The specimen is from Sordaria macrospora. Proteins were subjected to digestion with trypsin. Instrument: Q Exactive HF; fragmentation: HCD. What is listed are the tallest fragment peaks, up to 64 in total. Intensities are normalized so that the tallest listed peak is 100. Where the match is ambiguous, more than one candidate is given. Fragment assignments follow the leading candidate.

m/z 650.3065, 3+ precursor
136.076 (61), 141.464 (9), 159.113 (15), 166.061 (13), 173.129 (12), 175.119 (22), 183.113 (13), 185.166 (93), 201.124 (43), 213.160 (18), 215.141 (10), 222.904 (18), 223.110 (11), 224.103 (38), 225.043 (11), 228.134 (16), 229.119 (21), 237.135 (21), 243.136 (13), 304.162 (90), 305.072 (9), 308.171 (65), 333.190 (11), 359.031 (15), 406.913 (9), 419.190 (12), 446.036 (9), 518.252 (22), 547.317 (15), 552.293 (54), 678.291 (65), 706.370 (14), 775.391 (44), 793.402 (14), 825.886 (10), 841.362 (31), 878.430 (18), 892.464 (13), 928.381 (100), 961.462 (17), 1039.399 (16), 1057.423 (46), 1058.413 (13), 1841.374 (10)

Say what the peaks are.
y1 at 175.119 | y2 at 304.162 | y3 at 419.190 | y4 at 518.252 | y5 at 678.291 | y6 at 841.362 | y7 at 928.381 | y8 at 1057.423 | b2 at 237.135 | b3 at 308.171 | b5 at 552.293 | b7 at 706.370 | b8 at 793.402 | b9 at 892.464 | y8-H2O at 1039.399 | b8-H2O at 775.391 | int(VE-CO) at 201.124 | int(VE) at 229.119 | imm Y at 136.076

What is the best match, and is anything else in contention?
VHAPFPGSVESYC[Carbamidomethyl]VDER
Match confidence: 90%
Next best: none in contention

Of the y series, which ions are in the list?
y1, y2, y3, y4, y5, y6, y7 and y8.